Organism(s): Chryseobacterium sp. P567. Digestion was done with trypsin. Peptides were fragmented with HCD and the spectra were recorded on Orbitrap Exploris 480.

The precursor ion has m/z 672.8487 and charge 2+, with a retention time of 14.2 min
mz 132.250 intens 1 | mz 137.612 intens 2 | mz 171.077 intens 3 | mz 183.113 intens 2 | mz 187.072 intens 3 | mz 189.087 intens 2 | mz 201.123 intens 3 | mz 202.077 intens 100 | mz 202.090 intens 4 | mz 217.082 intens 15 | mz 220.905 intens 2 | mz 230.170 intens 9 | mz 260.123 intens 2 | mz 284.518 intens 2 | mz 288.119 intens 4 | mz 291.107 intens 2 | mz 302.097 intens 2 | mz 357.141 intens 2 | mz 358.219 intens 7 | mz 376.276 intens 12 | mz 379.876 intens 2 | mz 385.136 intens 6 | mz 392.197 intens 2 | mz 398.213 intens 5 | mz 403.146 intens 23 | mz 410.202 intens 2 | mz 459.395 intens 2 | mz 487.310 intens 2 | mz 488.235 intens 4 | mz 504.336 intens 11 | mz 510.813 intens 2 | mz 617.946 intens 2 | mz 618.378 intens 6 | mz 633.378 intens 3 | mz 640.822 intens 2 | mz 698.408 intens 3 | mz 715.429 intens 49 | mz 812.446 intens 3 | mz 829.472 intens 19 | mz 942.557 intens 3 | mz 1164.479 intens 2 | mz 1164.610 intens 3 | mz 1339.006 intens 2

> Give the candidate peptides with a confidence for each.
TDADINPNQK(tmt) - 99%

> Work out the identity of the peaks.
187.072 -> int. DA | 189.087 -> a2 | 217.082 -> b2 | 230.170 -> whole tag | 260.123 -> a3 | 288.119 -> b3 | 302.097 -> int. DAD | 376.276 -> y1 | 385.136 -> b4-18 | 403.146 -> b4 | 487.310 -> y2-17 | 504.336 -> y2 | 618.378 -> y3 | 698.408 -> y4-17 | 715.429 -> y4 | 812.446 -> y5-17 | 829.472 -> y5 | 942.557 -> y6